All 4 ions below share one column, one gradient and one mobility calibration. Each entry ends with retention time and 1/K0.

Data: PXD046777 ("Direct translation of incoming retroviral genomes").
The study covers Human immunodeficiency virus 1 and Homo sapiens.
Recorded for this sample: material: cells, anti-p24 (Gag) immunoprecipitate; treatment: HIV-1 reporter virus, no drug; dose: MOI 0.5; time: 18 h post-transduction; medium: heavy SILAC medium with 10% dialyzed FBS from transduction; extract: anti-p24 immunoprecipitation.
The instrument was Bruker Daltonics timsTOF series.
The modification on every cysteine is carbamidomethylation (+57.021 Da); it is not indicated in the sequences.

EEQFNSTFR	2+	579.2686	12.6	0.919
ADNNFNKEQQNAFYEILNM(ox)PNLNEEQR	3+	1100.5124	29.9	1.039
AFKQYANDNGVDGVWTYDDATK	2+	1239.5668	20.7	1.284
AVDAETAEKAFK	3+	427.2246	12.0	0.777